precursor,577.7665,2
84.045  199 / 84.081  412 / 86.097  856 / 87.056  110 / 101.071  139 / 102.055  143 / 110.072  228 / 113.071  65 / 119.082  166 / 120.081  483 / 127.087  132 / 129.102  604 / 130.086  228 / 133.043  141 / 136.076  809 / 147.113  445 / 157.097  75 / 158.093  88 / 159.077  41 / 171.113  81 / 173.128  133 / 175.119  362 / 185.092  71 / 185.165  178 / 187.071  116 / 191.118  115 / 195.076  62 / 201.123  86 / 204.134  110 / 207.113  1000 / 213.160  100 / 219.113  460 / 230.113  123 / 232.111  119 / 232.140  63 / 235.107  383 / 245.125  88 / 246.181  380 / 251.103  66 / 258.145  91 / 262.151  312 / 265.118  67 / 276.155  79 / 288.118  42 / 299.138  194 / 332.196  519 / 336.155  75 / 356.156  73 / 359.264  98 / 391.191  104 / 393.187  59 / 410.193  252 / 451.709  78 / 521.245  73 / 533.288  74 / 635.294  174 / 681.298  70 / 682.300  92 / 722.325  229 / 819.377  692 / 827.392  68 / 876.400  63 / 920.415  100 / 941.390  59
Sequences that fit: {"SFTPSNQAM[Oxidation]R": "more likely than not", "SFTPSNQSMR": "less likely"}
More than one peptide fits the precursor and some of the fragments.
Precursor neutral mass: 1153.518 Da
What each peak is, assuming the first: 207.11 [a2+] | 819.38 [y7+] | 120.08 [immonium F] | 235.11 [b2+] | 175.12 [y1+] | 410.19 [y7++] | 722.33 [y6+] | 84.05 [immonium Q-NH3] | 635.29 [y5+] | 101.07 [immonium Q] | 87.06 [immonium N] | 920.42 [y8+] | 158.09 [y1-NH3+] | 451.71 [y8-H2O++] | 336.16 [b3+] | 521.25 [y4+] | 393.19 [y3+]

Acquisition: Fecal proteins reduced (DTT), alkylated (iodoacetamide), SP3 bead clean-up, trypsin digestion, two peptide elution fractions; nanoLC on Acclaim PepMap C18 coupled via TriVersa NanoMate to Q Exactive HF, full MS 350-1550 m/z at 120,000 resolution, label-free. enzyme=trypsin. The spectra were recorded on Q Exactive HF.